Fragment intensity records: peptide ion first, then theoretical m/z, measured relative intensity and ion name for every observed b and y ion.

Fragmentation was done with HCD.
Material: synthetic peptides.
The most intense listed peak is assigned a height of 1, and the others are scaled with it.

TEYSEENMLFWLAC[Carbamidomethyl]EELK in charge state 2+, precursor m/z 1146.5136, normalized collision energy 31
(147.113,0.187) (y1)
(231.098,0.790) (b2)
(260.197,0.175) (y2)
(389.239,0.121) (y3)
(394.161,0.238) (b3)
(481.193,0.088) (b4)
(518.282,0.217) (y4)
(610.235,0.062) (b5)
(678.313,0.648) (y5)
(739.278,0.067) (b6)
(749.350,0.984) (y6)
(853.321,0.080) (b7)
(862.434,0.839) (y7)
(984.362,0.178) (b8)
(1048.513,1.000) (y8)
(1195.582,0.995) (y9)
(1308.666,0.537) (y10)
(1439.706,0.234) (y11)
(1543.677,0.034) (b12)
(1553.749,0.237) (y12)
(1682.792,0.164) (y13)
(1811.834,0.065) (y14)
(1898.866,0.087) (y15)

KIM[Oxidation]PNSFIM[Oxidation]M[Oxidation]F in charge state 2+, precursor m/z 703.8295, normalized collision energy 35
(166.086,0.645) (y1)
(242.186,0.113) (b2)
(313.122,1.000) (y2)
(344.178,0.036) (b6++)
(389.222,0.596) (b3)
(417.713,0.089) (b7++)
(460.157,0.612) (y3)
(474.255,0.123) (b8++)
(486.274,0.031) (b4)
(547.772,0.092) (b9++)
(573.241,0.039) (y4)
(600.317,0.071) (b5)
(687.349,0.261) (b6)
(834.418,0.552) (b7)
(947.502,0.418) (b8)
(1094.537,0.114) (b9)

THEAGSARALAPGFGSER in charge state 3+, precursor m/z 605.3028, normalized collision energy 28
(175.119,0.054) (y1)
(239.114,0.407) (b2)
(368.156,0.140) (b3)
(375.182,0.096) (y7++)
(405.696,0.019) (b8++)
(439.194,0.025) (b4)
(441.215,0.017) (b9++)
(448.215,0.020) (y4)
(497.757,0.040) (b10++)
(533.275,0.122) (b11++)
(659.847,0.029) (y13++)
(688.357,0.131) (y14++)
(712.357,0.022) (b15++)
(723.876,0.398) (y15++)
(749.358,0.117) (y7)
(788.397,1.000) (y16++)
(820.395,0.034) (y8)
(1065.544,0.045) (b11)

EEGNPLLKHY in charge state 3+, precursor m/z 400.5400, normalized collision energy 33
(182.081,0.182) (y1)
(259.092,0.021) (b2)
(280.663,0.019) (y4++)
(319.140,1.000) (y2)
(337.205,0.042) (y5++)
(385.732,0.999) (y6++)
(430.157,0.054) (b4)
(442.753,0.056) (y7++)
(447.235,0.209) (y3)
(471.264,0.094) (y8++)
(527.210,0.011) (b5)
(535.785,0.016) (y9++)
(560.319,0.474) (y4)
(673.403,0.237) (y5)
(770.456,0.343) (y6)